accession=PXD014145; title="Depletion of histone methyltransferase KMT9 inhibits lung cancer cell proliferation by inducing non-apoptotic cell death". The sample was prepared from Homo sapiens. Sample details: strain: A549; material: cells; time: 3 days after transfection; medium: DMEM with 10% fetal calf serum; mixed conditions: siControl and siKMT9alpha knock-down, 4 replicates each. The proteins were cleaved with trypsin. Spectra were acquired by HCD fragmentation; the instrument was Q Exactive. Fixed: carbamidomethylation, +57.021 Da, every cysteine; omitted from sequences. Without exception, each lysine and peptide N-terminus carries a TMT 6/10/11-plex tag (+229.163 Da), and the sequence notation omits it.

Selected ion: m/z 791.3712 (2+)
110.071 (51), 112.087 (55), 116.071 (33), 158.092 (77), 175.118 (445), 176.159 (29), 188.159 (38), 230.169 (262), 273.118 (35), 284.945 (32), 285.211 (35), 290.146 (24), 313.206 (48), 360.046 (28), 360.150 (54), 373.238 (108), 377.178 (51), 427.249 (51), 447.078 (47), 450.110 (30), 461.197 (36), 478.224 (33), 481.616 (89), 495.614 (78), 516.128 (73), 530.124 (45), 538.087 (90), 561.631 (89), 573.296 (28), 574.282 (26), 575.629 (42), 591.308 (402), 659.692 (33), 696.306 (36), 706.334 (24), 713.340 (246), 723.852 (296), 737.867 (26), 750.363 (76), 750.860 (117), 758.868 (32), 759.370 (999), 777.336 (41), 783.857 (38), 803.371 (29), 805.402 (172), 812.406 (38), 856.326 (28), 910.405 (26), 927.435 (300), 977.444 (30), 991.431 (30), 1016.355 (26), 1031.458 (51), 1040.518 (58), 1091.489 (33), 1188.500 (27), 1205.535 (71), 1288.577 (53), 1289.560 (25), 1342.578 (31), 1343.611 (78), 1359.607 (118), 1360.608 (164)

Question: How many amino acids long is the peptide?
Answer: Residues: 12.

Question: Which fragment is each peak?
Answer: y1 +R (175.118) | y2 +D (290.146) | y3 +S (377.178) | y4 +T (478.224) | y5 +L (591.308) | y6 +D (706.334) | y7 +V (805.402) | y9 +GD (977.444) | y10 +N (1091.489) | y11 +N (1205.535) | b5 (777.336) | b7 +VD (991.431) | y1-NH3 (158.092) | y2-NH3 (273.118) | y3-NH3 (360.150) | y4-NH3 (461.197) | y5-H2O (573.296) | y5-NH3 (574.282) | y11-NH3 (1188.500) | b2-CH4SO (427.249) | b5-CH4SO (713.340) | b6-CH4SO (812.406) | b7-CH4SO (927.435) | b8-CH4SO (1040.518) | parent-CH4SO++ (759.370) | immonium R-NH3 (112.087) | tag ion (230.169)

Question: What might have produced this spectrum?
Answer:
#1 M[Oxidation]NNGDVDLTSDR (99%)

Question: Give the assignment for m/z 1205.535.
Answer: mz=1205.535; ion=y11; description=the last 11 residues (NNGDVDLTSDR), charge 1+

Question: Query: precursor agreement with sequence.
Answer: theoretical_mz=791.3724; error=-1.6 ppm.